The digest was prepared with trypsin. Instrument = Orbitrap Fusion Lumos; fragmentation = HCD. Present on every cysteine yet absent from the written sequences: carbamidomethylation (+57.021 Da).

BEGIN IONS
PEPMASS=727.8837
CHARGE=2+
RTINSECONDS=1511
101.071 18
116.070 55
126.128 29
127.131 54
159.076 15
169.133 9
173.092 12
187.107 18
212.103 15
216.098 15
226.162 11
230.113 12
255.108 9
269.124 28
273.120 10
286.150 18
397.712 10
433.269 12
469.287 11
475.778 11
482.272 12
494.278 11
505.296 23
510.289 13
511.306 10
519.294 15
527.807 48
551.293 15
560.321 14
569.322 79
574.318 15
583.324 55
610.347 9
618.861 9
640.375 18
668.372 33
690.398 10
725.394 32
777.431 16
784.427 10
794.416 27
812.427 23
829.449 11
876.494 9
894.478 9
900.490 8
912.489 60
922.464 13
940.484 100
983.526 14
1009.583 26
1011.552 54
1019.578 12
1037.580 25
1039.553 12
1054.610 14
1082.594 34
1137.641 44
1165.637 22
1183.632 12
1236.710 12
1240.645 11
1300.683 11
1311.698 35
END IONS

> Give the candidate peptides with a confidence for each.
  ERPVSVGSQVATGAP (confidence 99%)

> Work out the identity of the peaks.
imm. Q at 101.07, y1 at 116.07, y2 at 187.11, internal ATG-H2O at 212.10, internal ATG at 230.11, internal GSQ-H2O at 255.11, b2-NH3 at 269.12, internal GSQ at 273.12, b2 at 286.15, b8-H2O²⁺ at 397.71, b4 at 482.27, b5-H2O at 551.29, a6 at 640.38, b6 at 668.37, b7 at 725.39, a8 at 784.43, b8-H2O at 794.42, b8 at 812.43, a9 at 912.49, b9 at 940.48, a10 at 1011.55, b10 at 1039.55

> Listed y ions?
y1 and y2.

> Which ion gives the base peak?
The ion b9 accounts for m/z 940.484: the first 9 residues (ERPVSVGSQ), charge 1+.

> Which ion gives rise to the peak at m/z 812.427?
The annotation at m/z 812.427 is b8, which stands for the first 8 residues (ERPVSVGS), charge 1+.